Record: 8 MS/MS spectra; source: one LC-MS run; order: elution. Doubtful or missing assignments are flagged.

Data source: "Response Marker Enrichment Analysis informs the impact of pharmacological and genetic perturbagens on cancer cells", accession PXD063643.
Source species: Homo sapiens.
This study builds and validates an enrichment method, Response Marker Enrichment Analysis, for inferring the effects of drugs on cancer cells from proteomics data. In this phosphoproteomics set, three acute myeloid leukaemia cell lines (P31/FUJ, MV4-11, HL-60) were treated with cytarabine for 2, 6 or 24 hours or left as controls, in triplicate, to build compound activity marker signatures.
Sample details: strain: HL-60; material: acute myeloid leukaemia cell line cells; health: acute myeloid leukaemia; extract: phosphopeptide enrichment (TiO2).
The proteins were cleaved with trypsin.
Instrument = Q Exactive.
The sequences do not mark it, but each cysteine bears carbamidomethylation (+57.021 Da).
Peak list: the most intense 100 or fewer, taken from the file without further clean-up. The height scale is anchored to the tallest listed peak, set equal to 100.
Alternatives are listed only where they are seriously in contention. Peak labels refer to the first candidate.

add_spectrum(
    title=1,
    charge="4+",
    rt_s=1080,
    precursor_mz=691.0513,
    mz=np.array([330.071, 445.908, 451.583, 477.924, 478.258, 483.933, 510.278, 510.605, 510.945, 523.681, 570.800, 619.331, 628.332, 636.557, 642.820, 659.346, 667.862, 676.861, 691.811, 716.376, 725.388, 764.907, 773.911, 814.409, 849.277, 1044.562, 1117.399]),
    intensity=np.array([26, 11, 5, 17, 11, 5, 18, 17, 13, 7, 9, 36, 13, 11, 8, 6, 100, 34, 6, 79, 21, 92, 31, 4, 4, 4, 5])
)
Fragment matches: 667.86 is y12-H2O(2+) | 764.91 is y14-H2O(2+) | 716.38 is y13-H2O(2+) | 619.33 is y11-H2O(2+) | 676.86 is y12(2+) | 773.91 is y14(2+) | 725.39 is y13(2+) | 628.33 is y11(2+) | 570.80 is y10-H2O(2+) | 523.68 is b10-H3PO4(2+) | 483.93 is y13(3+) | 451.58 is y12(3+) | 1117.40 is b11-H3PO4
Peptide: S[Phospho]HSGTS[Phospho]PDNTAPPPPPPRPQPSHSR
ID confidence: very low, 20%
Other possibilities: S[Phospho]HSGTSPDNT[Phospho]APPPPPPRPQPSHSR - very low, 10%

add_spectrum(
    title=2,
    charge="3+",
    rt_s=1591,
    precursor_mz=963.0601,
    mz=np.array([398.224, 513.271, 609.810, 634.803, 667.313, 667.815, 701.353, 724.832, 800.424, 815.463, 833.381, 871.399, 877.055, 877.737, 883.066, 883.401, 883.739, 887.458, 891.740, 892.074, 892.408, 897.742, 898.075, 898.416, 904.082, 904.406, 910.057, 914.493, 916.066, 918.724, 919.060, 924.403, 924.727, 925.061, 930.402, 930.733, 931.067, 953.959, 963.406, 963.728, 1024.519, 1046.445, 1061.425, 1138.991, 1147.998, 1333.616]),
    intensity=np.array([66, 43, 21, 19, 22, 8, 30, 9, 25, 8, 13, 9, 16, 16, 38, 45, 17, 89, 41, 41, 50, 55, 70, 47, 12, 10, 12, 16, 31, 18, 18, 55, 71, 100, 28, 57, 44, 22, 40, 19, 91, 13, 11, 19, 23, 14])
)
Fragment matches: 1024.52 is y10 | 887.46 is y9 | 930.73 is precursor-H3PO4(3+) 13C | 931.07 is precursor-H3PO4(3+) 13C2 | 513.27 is y5 | 701.35 is y7 | 930.40 is precursor-H3PO4(3+) | 800.42 is y8 | 667.31 is y13(2+) | 609.81 is y12(2+) | 1333.62 is y13 | 724.83 is y14(2+) | 667.82 is y13(2+) 13C
Peptide: RATS[Phospho]PSSS[Phospho]VSGDFDDGHHSVSTPGPSR
ID confidence: very low, 15%
Other possibilities: RATS[Phospho]PSSSVS[Phospho]GDFDDGHHSVSTPGPSR - very low, 15%; RATS[Phospho]PS[Phospho]SSVSGDFDDGHHSVSTPGPSR - very low, 10%; RATS[Phospho]PSS[Phospho]SVSGDFDDGHHSVSTPGPSR - very low, 10%

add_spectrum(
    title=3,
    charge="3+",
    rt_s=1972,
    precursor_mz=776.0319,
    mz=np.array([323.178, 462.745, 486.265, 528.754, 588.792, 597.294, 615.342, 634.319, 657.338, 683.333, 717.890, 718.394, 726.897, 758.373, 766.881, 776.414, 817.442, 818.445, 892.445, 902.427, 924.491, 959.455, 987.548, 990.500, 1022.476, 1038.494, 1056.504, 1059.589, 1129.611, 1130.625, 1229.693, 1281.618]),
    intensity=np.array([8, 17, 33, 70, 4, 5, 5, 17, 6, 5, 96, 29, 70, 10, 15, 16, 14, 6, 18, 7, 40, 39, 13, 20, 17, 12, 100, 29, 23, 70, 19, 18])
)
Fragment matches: 1056.50 is y11 | 528.75 is y11(2+) | 959.46 is y10 | 486.27 is y4 | 990.50 is y21-H3PO4(2+) | 1281.62 is y14 | 892.45 is y19-H3PO4(2+) | 1038.49 is y11-H2O | 758.37 is y7 | 902.43 is y9 | 597.29 is y5-NH3
Peptide: FTPVASKFS[Phospho]PGAPGGSGSQPNQK
ID confidence: medium, 75%
Other possibilities: FTPVAS[Phospho]KFSPGAPGGSGSQPNQK - very low, 10%
Taxon: Homo sapiens

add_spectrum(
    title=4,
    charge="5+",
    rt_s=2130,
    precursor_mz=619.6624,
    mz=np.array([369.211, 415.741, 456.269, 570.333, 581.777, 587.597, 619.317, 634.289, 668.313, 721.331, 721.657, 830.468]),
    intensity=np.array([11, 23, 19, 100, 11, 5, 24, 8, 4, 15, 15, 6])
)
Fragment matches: 415.74 is y8(2+) | 581.78 is y11(2+) | 830.47 is y8
Peptide: AGEPNSPDAEEANS[Phospho]PDVTAGCDPAGVHPPR
ID confidence: very low, 30%
Other possibilities: AGEPNS[Phospho]PDAEEANSPDVTAGCDPAGVHPPR - very low, 25%

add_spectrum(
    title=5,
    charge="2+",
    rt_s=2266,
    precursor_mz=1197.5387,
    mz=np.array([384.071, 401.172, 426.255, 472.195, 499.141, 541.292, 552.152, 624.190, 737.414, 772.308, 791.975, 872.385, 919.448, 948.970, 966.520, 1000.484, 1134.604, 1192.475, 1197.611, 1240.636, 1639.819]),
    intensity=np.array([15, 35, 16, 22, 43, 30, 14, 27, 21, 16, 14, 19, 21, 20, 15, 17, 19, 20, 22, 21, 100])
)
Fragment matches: 1639.82 is b17 | 499.14 is y4 | 401.17 is y4-H3PO4 | 472.20 is y5-H3PO4 | 872.39 is b9 | 1000.48 is b10 | 772.31 is y8-H3PO4
Peptide: VGDSTPVSEKPVSAAVDANASES[Phospho]P
ID confidence: low, 55%
Other possibilities: VGDSTPVSEKPVSAAVDANAS[Phospho]ESP - very low, 15%; VGDST[Phospho]PVSEKPVSAAVDANASESP - very low, 5%; VGDSTPVSEKPVS[Phospho]AAVDANASESP - very low, 5%
Taxon: Homo sapiens

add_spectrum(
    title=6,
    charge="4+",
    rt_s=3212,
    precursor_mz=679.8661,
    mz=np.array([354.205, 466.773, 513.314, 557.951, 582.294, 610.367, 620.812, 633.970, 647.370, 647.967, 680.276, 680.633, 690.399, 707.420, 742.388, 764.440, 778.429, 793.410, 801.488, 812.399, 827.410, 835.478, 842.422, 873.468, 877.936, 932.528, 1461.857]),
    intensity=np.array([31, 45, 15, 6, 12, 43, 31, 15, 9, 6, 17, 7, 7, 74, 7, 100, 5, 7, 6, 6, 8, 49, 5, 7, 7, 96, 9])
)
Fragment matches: 764.44 is y7 | 932.53 is y9 | 707.42 is y6 | 835.48 is y8 | 466.77 is y9(2+) | 610.37 is y5 | 513.31 is y4 | 827.41 is b15-H2O(2+) | 690.40 is y6-NH3 | 557.95 is b15(3+)
Peptide: SKS[Phospho]PPKVPIVIQDDSLPAGPPPQIR
ID confidence: low, 55%
Other possibilities: S[Phospho]KSPPKVPIVIQDDSLPAGPPPQIR - very low, 30%
Taxon: Homo sapiens

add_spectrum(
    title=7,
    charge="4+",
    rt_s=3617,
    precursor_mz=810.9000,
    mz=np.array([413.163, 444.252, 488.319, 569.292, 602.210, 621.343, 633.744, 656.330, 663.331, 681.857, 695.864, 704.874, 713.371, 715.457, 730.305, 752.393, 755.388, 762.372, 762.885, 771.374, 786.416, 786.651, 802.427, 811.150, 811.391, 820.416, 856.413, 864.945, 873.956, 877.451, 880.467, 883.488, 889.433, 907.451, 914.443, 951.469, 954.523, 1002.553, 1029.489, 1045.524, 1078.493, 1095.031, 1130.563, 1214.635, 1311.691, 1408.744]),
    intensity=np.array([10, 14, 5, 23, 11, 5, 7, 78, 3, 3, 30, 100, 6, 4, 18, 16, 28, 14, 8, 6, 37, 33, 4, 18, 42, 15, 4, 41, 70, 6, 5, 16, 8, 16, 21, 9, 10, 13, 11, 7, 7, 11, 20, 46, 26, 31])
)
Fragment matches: 656.33 is y6 | 786.42 is precursor-H3PO4(4+) | 695.86 is b12(2+) | 755.39 is y7 | 1311.69 is y24-NH3(2+) | 1130.56 is b21-H3PO4(2+) | 730.31 is b6 | 752.39 is b13(2+) | 883.49 is y8 | 820.42 is y16-H3PO4(2+) | 444.25 is y4 | 602.21 is b5 | 1095.03 is b20-H3PO4(2+) | 954.52 is y9 | 951.47 is b17-H3PO4(2+) | 1078.49 is b19-H2O(2+) | 1045.52 is y20-H3PO4(2+) | 713.37 is y14-H3PO4(2+) | 621.34 is y12(2+) | 880.47 is y24(3+)
Peptide: PEEMDKPLISLHLVDS[Phospho]DSSLAKVPDEAPK
ID confidence: medium, 80%

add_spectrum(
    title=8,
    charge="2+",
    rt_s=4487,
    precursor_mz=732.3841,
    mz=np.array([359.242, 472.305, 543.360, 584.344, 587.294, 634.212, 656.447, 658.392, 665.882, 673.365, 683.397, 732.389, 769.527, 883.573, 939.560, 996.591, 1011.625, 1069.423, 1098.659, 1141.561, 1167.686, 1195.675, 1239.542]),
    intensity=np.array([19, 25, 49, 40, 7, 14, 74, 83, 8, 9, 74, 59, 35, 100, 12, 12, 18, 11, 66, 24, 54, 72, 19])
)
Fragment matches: 883.57 is y8 | 656.45 is y6 | 683.40 is precursor-H3PO4(2+) | 1098.66 is y10 | 1167.69 is y11-H3PO4 | 543.36 is y5 | 584.34 is y11-H3PO4(2+) | 769.53 is y7 | 359.24 is y3 | 1011.63 is y9
Peptide: TPS[Phospho]SQNLLALLAR
ID confidence: fairly high, 90%
Other possibilities: TPSS[Phospho]QNLLALLAR - very low, 10%
Taxon: Homo sapiens
Residues the ladder does not order: T1-S3, A9-L10, L11-R13